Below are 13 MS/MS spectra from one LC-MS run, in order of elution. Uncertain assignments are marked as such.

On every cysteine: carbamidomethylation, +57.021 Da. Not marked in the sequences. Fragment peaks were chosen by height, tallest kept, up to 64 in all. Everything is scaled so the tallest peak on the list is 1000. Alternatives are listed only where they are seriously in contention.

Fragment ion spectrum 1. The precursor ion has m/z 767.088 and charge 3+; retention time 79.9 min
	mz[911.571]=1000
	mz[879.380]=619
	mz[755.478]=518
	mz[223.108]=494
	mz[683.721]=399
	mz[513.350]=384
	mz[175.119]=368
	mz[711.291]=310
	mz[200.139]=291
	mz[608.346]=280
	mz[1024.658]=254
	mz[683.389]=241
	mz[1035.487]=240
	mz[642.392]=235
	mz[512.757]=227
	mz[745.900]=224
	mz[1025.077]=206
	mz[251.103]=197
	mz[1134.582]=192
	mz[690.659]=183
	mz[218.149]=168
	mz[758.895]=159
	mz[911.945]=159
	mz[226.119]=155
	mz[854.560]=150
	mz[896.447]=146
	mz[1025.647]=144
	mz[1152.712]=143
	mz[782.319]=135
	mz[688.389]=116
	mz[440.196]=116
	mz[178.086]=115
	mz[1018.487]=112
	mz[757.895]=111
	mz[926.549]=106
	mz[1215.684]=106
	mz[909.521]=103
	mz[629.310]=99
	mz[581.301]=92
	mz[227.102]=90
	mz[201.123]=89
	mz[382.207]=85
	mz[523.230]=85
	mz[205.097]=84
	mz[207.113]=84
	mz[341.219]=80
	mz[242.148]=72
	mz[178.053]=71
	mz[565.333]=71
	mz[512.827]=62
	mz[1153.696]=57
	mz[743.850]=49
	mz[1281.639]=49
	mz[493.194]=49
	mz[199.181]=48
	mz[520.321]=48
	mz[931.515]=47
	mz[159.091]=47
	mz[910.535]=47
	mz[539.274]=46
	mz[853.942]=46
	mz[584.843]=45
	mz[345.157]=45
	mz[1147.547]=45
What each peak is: 175.12 is y1+ | 200.14 is y3-NH3++ | 223.11 is a2+ | 251.10 is b2+ | 512.83 is y9++ | 513.35 is y4+ | 642.39 is y5+ | 683.39 is y18+++ | 683.72 is y18+++ isotope | 755.48 is y6+ | 854.56 is y7+ | 911.57 is y8+ | 1018.49 is b9+ | 1024.66 is y9+ | 1152.71 is y10+
Assignment: YSPENKDALQQLGVIEPIKR isolated at M+1
Certainty: 0.85
Competing matches: YSPENKDALQ(+0.98)QLGVIEPIKR - 0.10
The 1 Da shift has two readings: isotope or deamidation.
Modified residues: none; Explained intensity: 45%; Bonds covered: 10 of 19; Organism: Nematostella vectensis; Order not shown by the fragments: Y1-S2, P3-L9, P17-K19

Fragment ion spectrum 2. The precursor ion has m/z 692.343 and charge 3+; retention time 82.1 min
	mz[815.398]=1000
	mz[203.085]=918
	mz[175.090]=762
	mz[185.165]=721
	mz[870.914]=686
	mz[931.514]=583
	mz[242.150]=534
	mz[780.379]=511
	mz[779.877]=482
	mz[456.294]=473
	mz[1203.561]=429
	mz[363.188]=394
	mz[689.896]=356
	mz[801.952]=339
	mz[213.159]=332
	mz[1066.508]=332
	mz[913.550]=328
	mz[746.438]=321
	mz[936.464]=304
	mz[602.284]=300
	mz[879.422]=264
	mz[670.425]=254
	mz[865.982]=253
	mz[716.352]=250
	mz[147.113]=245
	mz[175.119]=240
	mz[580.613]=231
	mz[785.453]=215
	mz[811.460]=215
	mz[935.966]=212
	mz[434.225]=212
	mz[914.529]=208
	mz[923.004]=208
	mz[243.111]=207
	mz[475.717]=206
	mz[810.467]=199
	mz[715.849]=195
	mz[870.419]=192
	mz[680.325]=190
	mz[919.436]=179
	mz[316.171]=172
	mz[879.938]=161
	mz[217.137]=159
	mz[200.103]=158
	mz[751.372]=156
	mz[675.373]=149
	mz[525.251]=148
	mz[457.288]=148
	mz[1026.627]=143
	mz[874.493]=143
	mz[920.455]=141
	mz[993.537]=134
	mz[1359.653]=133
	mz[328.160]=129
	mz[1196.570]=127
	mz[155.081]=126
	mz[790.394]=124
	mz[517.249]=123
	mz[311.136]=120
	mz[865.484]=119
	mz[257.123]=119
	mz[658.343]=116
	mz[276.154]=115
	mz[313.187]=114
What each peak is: 147.11 is y1+ | 175.09 is a2+ | 200.10 is int. QA | 203.09 is b2+ | 242.15 is int. IQ | 257.12 is int. QAG | 276.15 is y2+ | 313.19 is int. IQA | 316.17 is b3+ | 328.16 is int. QAGA | 363.19 is y3+ | 434.23 is y4+ | 602.28 is y10++ | 658.34 is y6-NH3+ | 675.37 is y6+ | 680.33 is y12++ | 715.85 is y13++ | 716.35 is y13++ isotope | 751.37 is y14++ | 779.88 is y15++ | 780.38 is y15++ isotope | 790.39 is y7+ | 815.40 is y16++ | 870.42 is y17-H2O++ | 870.91 is y17-NH3++ | 879.42 is y17++ | 919.44 is y8+ | 935.97 is y18++ | 936.46 is y18++ isotope | 1066.51 is y9+ | 1203.56 is y10+ | 1359.65 is y12+
Assignment: AMIQAGAAGVHFEDQLASEK isolated at M+2
Certainty: 0.99
Modified residues: none; Explained intensity: 57%; Bonds covered: 16 of 19; Organism: Nematostella vectensis; Order not shown by the fragments: A1-M2, G9-V10, Q15-L16

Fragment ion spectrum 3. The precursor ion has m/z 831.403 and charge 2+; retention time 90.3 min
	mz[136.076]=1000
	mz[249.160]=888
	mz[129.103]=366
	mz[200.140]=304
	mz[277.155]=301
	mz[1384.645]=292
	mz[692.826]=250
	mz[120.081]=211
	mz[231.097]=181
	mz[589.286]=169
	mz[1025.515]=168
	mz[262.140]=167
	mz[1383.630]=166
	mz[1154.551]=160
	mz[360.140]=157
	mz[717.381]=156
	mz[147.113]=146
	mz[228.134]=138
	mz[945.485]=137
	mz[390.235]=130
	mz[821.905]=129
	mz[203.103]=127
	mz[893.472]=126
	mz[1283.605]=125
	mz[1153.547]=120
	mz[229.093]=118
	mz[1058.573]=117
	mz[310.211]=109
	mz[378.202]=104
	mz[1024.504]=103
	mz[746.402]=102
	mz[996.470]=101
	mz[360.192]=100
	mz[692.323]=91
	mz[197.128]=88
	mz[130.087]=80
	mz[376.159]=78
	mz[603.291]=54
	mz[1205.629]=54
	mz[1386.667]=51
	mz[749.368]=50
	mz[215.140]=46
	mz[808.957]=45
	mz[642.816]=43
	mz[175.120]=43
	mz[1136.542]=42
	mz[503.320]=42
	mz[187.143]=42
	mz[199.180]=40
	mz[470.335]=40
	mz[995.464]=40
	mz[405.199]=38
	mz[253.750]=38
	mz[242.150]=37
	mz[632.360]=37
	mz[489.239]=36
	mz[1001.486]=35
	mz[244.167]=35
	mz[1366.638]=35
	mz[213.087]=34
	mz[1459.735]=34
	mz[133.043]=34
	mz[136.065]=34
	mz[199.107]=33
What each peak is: 120.08 is imm. F | 129.10 is y1-H2O+ | 130.09 is y1-NH3+ | 136.08 is imm. Y | 147.11 is y1+ | 187.14 is int. LT-CO | 197.13 is int. LT-H2O | 203.10 is int. TE-CO | 213.09 is int. TE-H2O | 215.14 is int. LT | 231.10 is int. TE | 249.16 is a2+ | 262.14 is y2+ | 277.16 is b2+ | 360.14 is int. TEE | 360.19 is b3-H2O+ | 378.20 is b3+ | 390.24 is y3+ | 489.24 is b4-H2O+ | 503.32 is y4+ | 632.36 is y5+ | 692.32 is y11++ | 692.83 is y11++ isotope | 746.40 is y6+ | 893.47 is y7+ | 1024.50 is y8+ | 1025.52 is y8+ isotope | 1136.54 is y9-NH3+ | 1153.55 is y9+ | 1154.55 is y9+ isotope | 1383.63 is y11+ | 1384.65 is y11+ isotope
Assignment: YLTEEMFNELKDK isolated at M+2
Certainty: 0.99
Modified residues: none; Explained intensity: 70%; Bonds covered: 11 of 12; Order not shown by the fragments: Y1-L2

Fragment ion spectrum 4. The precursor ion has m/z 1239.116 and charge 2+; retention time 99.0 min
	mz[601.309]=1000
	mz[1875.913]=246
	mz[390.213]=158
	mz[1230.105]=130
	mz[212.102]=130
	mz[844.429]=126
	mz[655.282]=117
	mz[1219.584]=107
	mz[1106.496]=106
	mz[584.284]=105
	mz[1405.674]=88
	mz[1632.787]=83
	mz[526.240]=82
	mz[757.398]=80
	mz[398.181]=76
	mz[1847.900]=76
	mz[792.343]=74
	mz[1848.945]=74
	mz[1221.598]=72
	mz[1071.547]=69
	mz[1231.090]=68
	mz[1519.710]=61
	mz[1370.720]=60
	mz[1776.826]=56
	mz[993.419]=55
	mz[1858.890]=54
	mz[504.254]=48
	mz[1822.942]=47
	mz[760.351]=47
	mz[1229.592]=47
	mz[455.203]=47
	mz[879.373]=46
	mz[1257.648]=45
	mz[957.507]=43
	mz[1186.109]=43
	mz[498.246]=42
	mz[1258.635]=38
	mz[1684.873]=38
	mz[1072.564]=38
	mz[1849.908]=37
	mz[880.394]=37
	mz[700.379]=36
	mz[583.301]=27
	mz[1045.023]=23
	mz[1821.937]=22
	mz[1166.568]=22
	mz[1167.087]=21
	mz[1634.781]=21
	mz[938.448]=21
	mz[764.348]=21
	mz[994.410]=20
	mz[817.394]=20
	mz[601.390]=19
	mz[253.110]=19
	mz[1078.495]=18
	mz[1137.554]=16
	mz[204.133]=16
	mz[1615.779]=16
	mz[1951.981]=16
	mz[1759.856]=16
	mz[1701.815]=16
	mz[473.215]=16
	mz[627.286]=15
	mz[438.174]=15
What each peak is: 204.13 is y2+ | 212.10 is int. PN | 390.21 is y3+ | 398.18 is int. PNW | 455.20 is int. PNWG | 498.25 is a5+ | 504.25 is y4+ | 526.24 is b5+ | 584.28 is y5-NH3+ | 601.31 is y5+ | 627.29 is a6+ | 655.28 is b6+ | 700.38 is y6+ | 757.40 is y7+ | 760.35 is b13++ | 764.35 is a7+ | 792.34 is b7+ | 844.43 is y8+ | 879.37 is b8+ | 938.45 is b17++ | 957.51 is y9+ | 993.42 is b9+ | 1071.55 is y10+ | 1106.50 is b10+ | 1166.57 is y20++ | 1219.58 is b11+ | 1229.59 is precursor-H2O++ | 1230.11 is precursor-NH3++ | 1257.65 is y11+ | 1370.72 is y12+ | 1405.67 is b12+ | 1519.71 is b13+ | 1615.78 is b14-NH3+ | 1632.79 is b14+ | 1684.87 is y15+ | 1701.82 is b15-H2O+ | 1776.83 is b16+ | 1821.94 is y16+ | 1822.94 is y16+ isotope | 1858.89 is b17-NH3+ | 1875.91 is b17+
Assignment: SGPFHEHSNILWNISGVPNWGK isolated at M+1
Certainty: 0.99
Modified residues: none; Explained intensity: 83%; Bonds covered: 17 of 21; Organism: Nematostella vectensis; Order not shown by the fragments: S1-G2, P3-H5, G21-K22

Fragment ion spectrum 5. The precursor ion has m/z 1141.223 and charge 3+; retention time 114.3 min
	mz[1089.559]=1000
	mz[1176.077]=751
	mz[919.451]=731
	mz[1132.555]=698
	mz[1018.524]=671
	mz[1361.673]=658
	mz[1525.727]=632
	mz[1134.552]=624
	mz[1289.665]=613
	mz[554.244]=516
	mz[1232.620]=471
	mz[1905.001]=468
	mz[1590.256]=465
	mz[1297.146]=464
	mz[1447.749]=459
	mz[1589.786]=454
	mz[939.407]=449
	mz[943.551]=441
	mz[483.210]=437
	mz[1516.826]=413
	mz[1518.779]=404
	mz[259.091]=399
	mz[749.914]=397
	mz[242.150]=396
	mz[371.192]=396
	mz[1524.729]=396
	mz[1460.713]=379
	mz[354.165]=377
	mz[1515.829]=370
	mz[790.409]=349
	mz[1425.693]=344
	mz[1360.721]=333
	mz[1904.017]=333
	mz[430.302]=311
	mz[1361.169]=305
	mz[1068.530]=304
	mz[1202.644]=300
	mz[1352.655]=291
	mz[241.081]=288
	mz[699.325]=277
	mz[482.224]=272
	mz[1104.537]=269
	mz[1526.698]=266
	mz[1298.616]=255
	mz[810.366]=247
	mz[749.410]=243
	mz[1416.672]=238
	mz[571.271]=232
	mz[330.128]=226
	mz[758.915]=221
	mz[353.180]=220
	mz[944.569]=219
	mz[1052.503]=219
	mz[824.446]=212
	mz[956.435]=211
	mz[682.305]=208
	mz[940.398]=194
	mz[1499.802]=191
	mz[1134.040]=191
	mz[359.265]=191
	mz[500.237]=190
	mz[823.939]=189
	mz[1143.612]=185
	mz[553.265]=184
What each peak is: 241.08 is int. EE-H2O | 242.15 is b2+ | 259.09 is int. EE | 330.13 is int. EEA | 353.18 is b3-H2O+ | 354.17 is b3-NH3+ | 359.27 is y3+ | 371.19 is b3+ | 430.30 is y4+ | 482.22 is b4-H2O+ | 483.21 is b4-NH3+ | 500.24 is b4+ | 553.27 is b5-H2O+ | 554.24 is b5-NH3+ | 571.27 is b5+ | 682.31 is b6-NH3+ | 699.33 is b6+ | 790.41 is y7+ | 810.37 is b7-NH3+ | 823.94 is y16++ | 824.45 is y16++ isotope | 919.45 is y8+ | 939.41 is b8-NH3+ | 956.44 is b8+ | 1018.52 is y9+ | 1052.50 is b9-NH3+ | 1068.53 is y21++ | 1089.56 is y10+ | 1132.56 is y23++ | 1134.55 is precursor-H2O+++ | 1176.08 is y24++ | 1202.64 is y11+ | 1232.62 is y25++ | 1289.67 is y12+ | 1297.15 is y26++ | 1352.66 is y27-NH3++ | 1360.72 is y13+ | 1361.17 is y27++ | 1361.67 is y27++ isotope | 1416.67 is y28-NH3++ | 1447.75 is y14+ | 1460.71 is y29++ | 1518.78 is y15+
Assignment: QLEEAQQELSGASSEADKASASIAVECAEALVK isolated at M+2
Certainty: 0.98
Modified residues: only the fixed ones; Explained intensity: 71%; Bonds covered: 22 of 32; Organism: Nematostella vectensis; Order not shown by the fragments: Q1-L2, G11-A12, S13-D17, C27-E29, L31-K33

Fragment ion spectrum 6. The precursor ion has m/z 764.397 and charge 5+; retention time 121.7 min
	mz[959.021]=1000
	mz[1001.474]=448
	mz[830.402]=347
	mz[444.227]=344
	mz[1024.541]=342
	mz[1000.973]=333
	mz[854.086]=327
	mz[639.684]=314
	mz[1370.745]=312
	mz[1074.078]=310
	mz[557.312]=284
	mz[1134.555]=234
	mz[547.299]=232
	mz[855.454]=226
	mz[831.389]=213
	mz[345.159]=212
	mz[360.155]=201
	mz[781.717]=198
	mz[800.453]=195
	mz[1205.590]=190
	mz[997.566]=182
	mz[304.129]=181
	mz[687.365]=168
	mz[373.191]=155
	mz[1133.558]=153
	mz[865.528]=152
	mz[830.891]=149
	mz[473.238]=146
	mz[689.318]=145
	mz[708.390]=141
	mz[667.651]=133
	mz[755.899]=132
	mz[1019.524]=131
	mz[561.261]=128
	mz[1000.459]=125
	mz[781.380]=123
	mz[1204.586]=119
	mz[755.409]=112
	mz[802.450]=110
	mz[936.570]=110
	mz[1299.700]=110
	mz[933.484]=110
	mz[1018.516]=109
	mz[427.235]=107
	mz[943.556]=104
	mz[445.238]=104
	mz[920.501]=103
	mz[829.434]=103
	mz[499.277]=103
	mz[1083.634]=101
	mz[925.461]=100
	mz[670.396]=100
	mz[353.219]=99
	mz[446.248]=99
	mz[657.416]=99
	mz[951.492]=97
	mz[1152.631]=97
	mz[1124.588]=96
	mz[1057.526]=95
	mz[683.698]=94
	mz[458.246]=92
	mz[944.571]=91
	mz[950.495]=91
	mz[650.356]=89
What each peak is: 345.16 is int. ICA | 373.19 is b3+ | 427.24 is int. VVMP | 444.23 is b4+ | 458.25 is int. ICAI | 499.28 is y8++ | 547.30 is int. PQALH | 557.31 is b5+ | 639.68 is y16+++ | 670.40 is b6+ | 755.41 is y6-NH3+ | 959.02 is y16++ | 1024.54 is y17++ | 1074.08 is y18++ | 1370.75 is y11+
Assignment: VICAILENNQTEEGVVMPQALHPYLPQDLHFLK isolated at M+1
Certainty: 0.85
Modified residues: only the fixed ones; Explained intensity: 35%; Bonds covered: 9 of 32; Organism: Nematostella vectensis; Order not shown by the fragments: V1-C3, E7-V15, P18-H22, P23-L25, P26-K33

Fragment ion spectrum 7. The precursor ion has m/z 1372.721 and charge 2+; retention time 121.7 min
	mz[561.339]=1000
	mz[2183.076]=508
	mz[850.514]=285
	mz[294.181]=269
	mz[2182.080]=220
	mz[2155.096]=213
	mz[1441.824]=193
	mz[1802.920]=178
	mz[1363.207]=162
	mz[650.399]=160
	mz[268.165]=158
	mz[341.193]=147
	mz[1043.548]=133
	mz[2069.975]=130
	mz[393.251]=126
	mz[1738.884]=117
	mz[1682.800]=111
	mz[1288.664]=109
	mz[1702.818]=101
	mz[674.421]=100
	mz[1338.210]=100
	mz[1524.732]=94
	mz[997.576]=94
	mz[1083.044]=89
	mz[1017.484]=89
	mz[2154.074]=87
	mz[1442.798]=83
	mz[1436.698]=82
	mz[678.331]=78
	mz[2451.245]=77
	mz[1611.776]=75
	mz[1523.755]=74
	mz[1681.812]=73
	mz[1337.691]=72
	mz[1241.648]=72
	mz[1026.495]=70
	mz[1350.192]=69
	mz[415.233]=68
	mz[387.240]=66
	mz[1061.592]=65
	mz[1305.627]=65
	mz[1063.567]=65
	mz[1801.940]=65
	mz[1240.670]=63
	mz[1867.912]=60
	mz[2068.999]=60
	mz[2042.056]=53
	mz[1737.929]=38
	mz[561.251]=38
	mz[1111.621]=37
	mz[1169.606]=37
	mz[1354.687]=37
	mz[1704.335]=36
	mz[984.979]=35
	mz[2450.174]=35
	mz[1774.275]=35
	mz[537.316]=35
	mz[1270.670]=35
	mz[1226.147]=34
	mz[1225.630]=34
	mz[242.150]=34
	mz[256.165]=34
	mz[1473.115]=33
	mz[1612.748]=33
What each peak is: 294.18 is y2+ | 2451.25 is b25+
Assignment: IITPPPPAGGGAVM(+15.99)SEALQILSGYNFK
Certainty: 0.40

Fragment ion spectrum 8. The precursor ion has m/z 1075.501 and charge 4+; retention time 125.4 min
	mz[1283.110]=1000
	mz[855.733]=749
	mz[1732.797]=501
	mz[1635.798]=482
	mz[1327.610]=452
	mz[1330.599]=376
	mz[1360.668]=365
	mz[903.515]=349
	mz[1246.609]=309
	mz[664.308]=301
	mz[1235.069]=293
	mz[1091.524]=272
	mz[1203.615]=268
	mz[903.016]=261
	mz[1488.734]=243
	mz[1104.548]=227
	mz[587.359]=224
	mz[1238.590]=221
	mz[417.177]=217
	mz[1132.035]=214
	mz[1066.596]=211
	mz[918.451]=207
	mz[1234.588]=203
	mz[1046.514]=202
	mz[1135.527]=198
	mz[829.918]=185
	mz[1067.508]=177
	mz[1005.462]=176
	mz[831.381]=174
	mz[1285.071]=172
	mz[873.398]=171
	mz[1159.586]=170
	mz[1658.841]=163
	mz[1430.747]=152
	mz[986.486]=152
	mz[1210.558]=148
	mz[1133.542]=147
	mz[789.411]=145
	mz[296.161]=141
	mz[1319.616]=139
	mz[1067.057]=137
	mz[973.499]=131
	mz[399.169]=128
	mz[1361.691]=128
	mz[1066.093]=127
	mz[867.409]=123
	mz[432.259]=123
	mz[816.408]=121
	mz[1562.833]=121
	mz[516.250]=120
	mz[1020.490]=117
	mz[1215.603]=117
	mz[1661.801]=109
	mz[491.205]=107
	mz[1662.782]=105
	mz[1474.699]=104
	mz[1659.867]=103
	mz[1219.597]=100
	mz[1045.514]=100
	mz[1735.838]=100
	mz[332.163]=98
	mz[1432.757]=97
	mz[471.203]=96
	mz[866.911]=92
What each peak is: 296.16 is int. PPT | 332.16 is int. PYA | 664.31 is y10++ | 831.38 is b15++ | 855.73 is y21+++ | 866.91 is b16++ | 867.41 is b16++ isotope | 986.49 is y7+ | 1005.46 is y16++ | 1135.53 is y18++ | 1215.60 is b11+ | 1234.59 is y20++ | 1283.11 is y21++ | 1327.61 is y10+ | 1330.60 is b12+ | 1474.70 is y11+ | 1732.80 is b16+
Assignment: GNDEVFVVHAFDPYAAPPTPYPYGFAFPEDWEQHMKK isolated at M+2
Certainty: 0.90
Modified residues: none; Explained intensity: 37%; Bonds covered: 10 of 36; Organism: Nematostella vectensis; Order not shown by the fragments: G1-F11, P13-A15, P18-T19, P20-Y21, P22-A26, P28-D30, W31-K37

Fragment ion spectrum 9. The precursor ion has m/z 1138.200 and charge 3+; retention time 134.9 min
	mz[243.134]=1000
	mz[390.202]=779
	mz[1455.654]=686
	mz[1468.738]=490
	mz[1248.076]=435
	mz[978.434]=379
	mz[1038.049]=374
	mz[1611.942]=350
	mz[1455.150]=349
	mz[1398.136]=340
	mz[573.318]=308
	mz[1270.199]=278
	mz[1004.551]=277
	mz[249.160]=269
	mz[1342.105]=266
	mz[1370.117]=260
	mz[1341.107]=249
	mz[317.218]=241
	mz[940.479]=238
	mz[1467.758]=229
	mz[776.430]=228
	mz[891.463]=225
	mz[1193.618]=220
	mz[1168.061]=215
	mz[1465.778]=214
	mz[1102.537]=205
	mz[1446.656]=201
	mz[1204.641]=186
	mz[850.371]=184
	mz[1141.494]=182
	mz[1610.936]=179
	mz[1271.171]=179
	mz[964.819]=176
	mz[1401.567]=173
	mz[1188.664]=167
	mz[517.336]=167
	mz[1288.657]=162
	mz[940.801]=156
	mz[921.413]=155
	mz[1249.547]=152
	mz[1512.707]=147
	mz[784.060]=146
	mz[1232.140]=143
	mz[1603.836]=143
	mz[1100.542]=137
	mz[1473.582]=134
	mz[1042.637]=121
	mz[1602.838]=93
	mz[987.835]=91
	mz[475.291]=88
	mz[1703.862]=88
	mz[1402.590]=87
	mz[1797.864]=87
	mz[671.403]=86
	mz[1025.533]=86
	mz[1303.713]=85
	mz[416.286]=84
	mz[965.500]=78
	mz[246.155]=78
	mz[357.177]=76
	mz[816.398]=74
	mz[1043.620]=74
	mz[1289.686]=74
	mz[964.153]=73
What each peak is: 243.13 is b2+ | 317.22 is y3+ | 357.18 is int. IDQ | 390.20 is b3+ | 416.29 is y4+ | 517.34 is y5+ | 776.43 is y7+ | 891.46 is y8+ | 1004.55 is y9+ | 1102.54 is y20++ | 1168.06 is y21++ | 1188.66 is y11+ | 1248.08 is y22++ | 1341.11 is y23++ | 1398.14 is y25++ | 1446.66 is y26-NH3++ | 1455.15 is y26++ | 1455.65 is y26++ isotope | 1465.78 is y13+ | 1602.84 is y14+ | 1603.84 is y14+ isotope | 1703.86 is y15+
Assignment: LEFINGGWCMNDEAATHYNAIIDQMTVGLK isolated at M+1
Certainty: 0.75
Competing matches: LEFIN(+0.98)GGWCMNDEAATHYNAIIDQMTVGLK - 0.20
The 1 Da shift has two readings: isotope or deamidation.
Organism: Nematostella vectensis

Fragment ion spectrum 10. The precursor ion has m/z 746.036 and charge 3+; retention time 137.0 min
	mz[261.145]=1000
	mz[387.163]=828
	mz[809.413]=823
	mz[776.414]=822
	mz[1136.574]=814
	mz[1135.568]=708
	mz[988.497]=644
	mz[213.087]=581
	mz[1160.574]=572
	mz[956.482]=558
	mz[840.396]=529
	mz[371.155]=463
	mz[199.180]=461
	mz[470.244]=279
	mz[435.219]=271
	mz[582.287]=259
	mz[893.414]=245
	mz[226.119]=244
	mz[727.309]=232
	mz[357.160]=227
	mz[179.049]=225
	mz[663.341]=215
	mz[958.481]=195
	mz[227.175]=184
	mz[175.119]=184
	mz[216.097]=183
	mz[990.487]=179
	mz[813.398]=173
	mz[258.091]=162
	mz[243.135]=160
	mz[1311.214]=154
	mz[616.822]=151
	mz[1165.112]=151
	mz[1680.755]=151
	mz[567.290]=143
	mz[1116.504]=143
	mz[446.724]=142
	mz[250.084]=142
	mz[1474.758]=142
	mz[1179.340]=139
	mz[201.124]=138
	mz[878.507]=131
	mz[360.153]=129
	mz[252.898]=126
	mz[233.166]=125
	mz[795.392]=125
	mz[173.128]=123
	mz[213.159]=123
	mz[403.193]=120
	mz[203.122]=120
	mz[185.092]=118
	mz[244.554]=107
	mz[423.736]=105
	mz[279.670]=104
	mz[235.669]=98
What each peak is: 243.14 is y2-H2O+ | 261.15 is y2+ | 357.16 is int. PCV | 360.15 is int. PDF | 371.16 is int. PGTD | 403.19 is b3-H2O+ | 470.24 is int. PCVL | 616.82 is b10++ | 663.34 is b5+ | 776.41 is b6+ | 988.50 is b8+ | 1135.57 is b9+ | 1136.57 is b9+ isotope
Assignment: KYELELPDFPGTDPCVLLE isolated at M+1
Certainty: 0.90
Modified residues: only the fixed ones; Explained intensity: 37%; Bonds covered: 6 of 18; Organism: Nematostella vectensis; Order not shown by the fragments: K1-E5, P7-D8, G11-L17, L18-E19

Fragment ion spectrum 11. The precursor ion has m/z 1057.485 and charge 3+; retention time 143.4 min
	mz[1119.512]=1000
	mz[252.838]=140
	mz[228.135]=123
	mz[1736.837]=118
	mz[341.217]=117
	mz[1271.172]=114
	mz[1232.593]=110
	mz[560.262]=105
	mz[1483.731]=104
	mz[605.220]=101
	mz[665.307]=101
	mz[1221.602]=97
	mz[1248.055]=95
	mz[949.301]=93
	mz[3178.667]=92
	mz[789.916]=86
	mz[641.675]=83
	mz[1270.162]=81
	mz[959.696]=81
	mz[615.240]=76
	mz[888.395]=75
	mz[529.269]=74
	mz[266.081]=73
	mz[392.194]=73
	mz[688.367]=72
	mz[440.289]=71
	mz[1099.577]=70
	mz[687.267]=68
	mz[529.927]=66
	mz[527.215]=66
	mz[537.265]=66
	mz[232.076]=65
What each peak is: 228.14 is int. QV | 232.08 is b2+ | 341.22 is int. QVL | 392.19 is y3+ | 560.26 is y9++ | 605.22 is b5+ | 615.24 is int. PEEVC | 665.31 is y5+ | 687.27 is b6-NH3+ | 888.40 is b8+ | 1119.51 is y9+ | 1232.59 is y10+
Assignment: ACMNQVLAMQTGQELMEIPEEVCLMNK isolated at M+3
Certainty: 0.85
Modified residues: only the fixed ones; Explained intensity: 54%; Bonds covered: 7 of 26; Organism: Nematostella vectensis; Order not shown by the fragments: A1-C2, M3-Q5, V6-A8, M9-E17, P19-V22, C23-L24, M25-K27

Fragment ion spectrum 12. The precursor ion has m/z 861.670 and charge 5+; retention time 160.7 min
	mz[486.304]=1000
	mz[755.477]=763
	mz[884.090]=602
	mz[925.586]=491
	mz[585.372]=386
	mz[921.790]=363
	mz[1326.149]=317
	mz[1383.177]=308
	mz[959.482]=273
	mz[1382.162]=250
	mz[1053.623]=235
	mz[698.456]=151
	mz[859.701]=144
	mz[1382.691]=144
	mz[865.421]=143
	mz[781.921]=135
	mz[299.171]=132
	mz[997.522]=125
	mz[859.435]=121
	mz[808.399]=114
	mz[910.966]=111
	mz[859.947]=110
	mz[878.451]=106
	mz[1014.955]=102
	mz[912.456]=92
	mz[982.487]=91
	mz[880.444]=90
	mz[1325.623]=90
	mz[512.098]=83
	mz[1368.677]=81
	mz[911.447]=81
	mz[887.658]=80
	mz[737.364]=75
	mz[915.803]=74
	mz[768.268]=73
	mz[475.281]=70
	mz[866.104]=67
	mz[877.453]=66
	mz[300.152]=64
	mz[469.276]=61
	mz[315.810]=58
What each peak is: 299.17 is int. IQG | 300.15 is int. EGL | 469.28 is y4-NH3+ | 486.30 is y4+ | 585.37 is y5+ | 698.46 is y6+ | 755.48 is y7+ | 781.92 is b14++ | 884.09 is b24+++ | 910.97 is b16++ | 921.79 is b25+++ | 925.59 is y9+ | 959.48 is b26+++ | 1053.62 is y10+ | 1325.62 is b24++ | 1382.16 is b25++
Assignment: KYSILKPDCGTSVLEEKPDTMAEGLLLFIQGLGLVPTLR isolated at M+2
Certainty: 0.90
Modified residues: only the fixed ones; Explained intensity: 64%; Bonds covered: 11 of 38; Organism: Nematostella vectensis; Order not shown by the fragments: K1-L14, K17-G24, L27-I29, G31-L32, P36-R39

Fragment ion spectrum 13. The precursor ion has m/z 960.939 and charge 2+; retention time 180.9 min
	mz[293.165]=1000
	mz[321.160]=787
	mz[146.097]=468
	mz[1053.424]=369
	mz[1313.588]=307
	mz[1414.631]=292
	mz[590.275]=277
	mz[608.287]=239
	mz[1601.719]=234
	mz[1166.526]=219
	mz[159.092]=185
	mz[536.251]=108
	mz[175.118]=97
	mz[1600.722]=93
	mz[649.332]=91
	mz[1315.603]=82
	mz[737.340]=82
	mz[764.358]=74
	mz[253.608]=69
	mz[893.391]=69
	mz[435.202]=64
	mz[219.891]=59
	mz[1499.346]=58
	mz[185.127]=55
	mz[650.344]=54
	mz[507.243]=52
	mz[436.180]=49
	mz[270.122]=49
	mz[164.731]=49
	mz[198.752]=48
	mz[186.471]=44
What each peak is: 146.10 is a1+ | 159.09 is imm. W | 175.12 is y1+ | 293.17 is a2+ | 321.16 is b2+ | 435.20 is y3+ | 507.24 is b3+ | 536.25 is y4+ | 590.28 is b4-H2O+ | 608.29 is b4+ | 649.33 is y5+ | 737.34 is b5-H2O+ | 764.36 is y6+ | 893.39 is y7+ | 1053.42 is y8+ | 1166.53 is y9+ | 1313.59 is y10+ | 1414.63 is y11+ | 1600.72 is y12+
Assignment: (+26.02)-FFWTFLCEDLTMER
Certainty: 0.85
Modified residues: an acetaldehyde adduct on the N-terminus; Explained intensity: 85%; Bonds covered: 11 of 13; Organism: Nematostella vectensis; Order not shown by the fragments: F1-F2, M12-E13

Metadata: Species of origin: Nematostella vectensis. Proteins were digested with trypsin. Acquisition: HCD on Q Exactive.